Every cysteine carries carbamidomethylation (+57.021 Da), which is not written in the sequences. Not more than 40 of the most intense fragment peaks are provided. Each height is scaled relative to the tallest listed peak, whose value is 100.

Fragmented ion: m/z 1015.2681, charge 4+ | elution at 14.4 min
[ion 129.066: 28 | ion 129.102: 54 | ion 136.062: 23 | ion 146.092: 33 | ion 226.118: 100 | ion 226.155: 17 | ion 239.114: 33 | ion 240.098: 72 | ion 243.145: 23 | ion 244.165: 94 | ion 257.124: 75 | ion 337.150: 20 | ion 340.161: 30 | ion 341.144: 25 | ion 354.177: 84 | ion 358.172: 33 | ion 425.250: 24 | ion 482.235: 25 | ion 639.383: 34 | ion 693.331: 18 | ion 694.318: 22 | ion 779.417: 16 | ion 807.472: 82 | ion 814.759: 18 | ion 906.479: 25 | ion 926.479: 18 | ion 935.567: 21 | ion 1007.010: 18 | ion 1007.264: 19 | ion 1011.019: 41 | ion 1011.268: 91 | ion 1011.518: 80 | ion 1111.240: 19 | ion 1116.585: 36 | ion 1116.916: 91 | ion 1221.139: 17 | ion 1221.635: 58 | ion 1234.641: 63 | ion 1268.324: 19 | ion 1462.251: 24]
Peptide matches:
#1 QQTPQQPQAKPQQQPQ[Deamidated]QQQQQQQQQQKPAPVAQPK (long shot)
#2 QQTPQQPQAKPQ[Deamidated]QQPQQQQQQQQQQQKPAPVAQPK (long shot)
#3 QQTPQQPQAKPQQQ[Deamidated]PQQQQQQQQQQQKPAPVAQPK (long shot)
#4 QQTPQQPQAKPQQ[Deamidated]QPQQQQQQQQQQQKPAPVAQPK (long shot)
These differ only in where the modification sits.
Fragment matches, taking the likeliest candidate: y(1)-H2O 129.102 | int PQ 226.118 | y(2)-H2O 226.155 | b(2)-H2O 239.114 | b(2)-NH3 240.098 | y(2) 244.165 | b(2) 257.124 | b(3)-H2O 340.161 | b(3)-NH3 341.144 | int PQQ 354.177 | b(3) 358.172 | y(4)-H2O 425.250 | int QQPQ 482.235 | y(6) 639.383 | b(6)-H2O 693.331 | b(6)-NH3 694.318 | y(8) 807.472 | y(21) 3+ 814.759 | y(9) 935.567 | precursor-NH3 4+ 1011.019 | precursor-NH3 4+ 13C 1011.268 | precursor-NH3 4+ 13C2 1011.518 | y(29) 3+ 1116.585 | y(29) 3+ 13C 1116.916 | y(21) 2+ 1221.635 | y(25) 2+ 1462.251

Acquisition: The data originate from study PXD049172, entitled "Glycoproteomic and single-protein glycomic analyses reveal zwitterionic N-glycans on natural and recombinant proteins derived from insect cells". Species in the dataset: Spodoptera frugiperda and Trichoplusia ni. Qualitative glycoproteomic survey of the native N-glycoproteome of insect cell lines used for recombinant protein production, looking for non-human glycan features such as phosphorylcholine and glucuronic acid. Whole-cell tryptic digests were enriched for glycopeptides by ion-pairing HILIC, and individual fractions were analysed by LC-MS/MS. These runs are fractions of a single pooled Sf9 sample. Sf9 cells grown 4 days in plain IPL-41 medium, lysed in urea, reduced, alkylated and trypsin-digested; C18-SPE cleanup, then IP-HILIC (TSK-Amide 80) glycopeptide fractionation; data-dependent nanoLC-ESI-MS/MS on an Orbitrap Exploris 480. The sample: strain: Sf9; material: whole cell lysate; medium: IPL-41 medium without additives; time: 4 days; extract: tryptic glycopeptides, IP-HILIC enriched; fraction: IP-HILIC fraction 35. The digesting enzyme was trypsin. Source instrument: Orbitrap Exploris 480.